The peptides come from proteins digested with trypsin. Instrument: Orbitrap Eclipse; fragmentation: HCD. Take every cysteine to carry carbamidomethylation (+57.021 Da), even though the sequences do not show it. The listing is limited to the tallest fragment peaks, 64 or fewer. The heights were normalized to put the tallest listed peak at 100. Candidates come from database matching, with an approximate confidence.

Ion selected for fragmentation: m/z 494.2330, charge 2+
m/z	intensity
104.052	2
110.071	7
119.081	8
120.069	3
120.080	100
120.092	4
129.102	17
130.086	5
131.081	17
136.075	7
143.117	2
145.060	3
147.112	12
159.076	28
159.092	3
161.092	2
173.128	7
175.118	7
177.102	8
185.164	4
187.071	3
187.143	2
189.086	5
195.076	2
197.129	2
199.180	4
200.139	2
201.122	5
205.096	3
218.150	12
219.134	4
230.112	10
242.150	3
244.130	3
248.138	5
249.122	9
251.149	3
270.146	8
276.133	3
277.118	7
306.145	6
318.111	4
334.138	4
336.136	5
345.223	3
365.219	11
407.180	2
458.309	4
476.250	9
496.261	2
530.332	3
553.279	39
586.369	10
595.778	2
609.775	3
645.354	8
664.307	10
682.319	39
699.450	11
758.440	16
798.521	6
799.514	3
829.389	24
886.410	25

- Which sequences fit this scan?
  TGFEGMFAK
Probability: 99%

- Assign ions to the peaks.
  {"104.052": "immonium M", "120.080": "immonium F", "129.102": "y1-H2O", "130.086": "y1-NH3", "131.081": "a2", "147.112": "y1", "159.076": "b2", "177.102": "internal-GF-CO", "187.071": "internal-EG", "200.139": "y2-H2O", "201.122": "y2-NH3", "205.096": "internal-GF", "218.150": "y2", "249.122": "internal-FE-CO", "277.118": "internal-FE", "306.145": "b3", "318.111": "internal-EGM", "334.138": "internal-GFE", "336.136": "internal-GMF", "365.219": "y3", "496.261": "y4", "553.279": "y5", "664.307": "y6-H2O", "682.319": "y6", "829.389": "y7", "886.410": "y8"}